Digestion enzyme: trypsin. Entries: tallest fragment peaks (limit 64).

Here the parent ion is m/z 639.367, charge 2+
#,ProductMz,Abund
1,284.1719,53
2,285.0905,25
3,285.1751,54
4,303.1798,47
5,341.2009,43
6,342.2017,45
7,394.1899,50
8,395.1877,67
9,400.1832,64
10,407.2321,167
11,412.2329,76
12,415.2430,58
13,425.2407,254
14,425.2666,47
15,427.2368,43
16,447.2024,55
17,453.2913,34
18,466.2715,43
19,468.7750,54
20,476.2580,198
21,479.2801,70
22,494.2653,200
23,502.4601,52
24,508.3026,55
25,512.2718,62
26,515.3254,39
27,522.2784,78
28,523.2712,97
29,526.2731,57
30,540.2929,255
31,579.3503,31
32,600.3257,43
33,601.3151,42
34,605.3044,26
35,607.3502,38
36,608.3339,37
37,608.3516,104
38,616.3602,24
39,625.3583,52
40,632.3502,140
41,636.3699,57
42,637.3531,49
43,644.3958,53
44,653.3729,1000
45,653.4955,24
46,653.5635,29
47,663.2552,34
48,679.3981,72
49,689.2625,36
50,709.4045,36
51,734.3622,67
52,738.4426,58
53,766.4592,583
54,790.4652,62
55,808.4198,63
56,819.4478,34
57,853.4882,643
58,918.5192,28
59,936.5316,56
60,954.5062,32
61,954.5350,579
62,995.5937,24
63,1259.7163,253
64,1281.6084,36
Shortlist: {"[Gln->pyro-Glu]-QIVTSLLQAGHK": "99%"}
Matched intensity: 62% | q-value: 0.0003
Annotated peaks: {"653.3729": "y6", "853.4882": "y8", "766.4592": "y7", "954.5350": "y9", "540.2929": "y5", "425.2407": "b4", "494.2653": "b5-18", "407.2321": "b4-18", "523.2712": "y5-17", "412.2329": "y4", "512.2718": "b5", "738.4426": "b7", "936.5316": "y9-18", "468.7750": "y9-18^2", "284.1719": "y2", "625.3583": "b6", "607.3502": "b6-18", "608.3339": "b6-17"}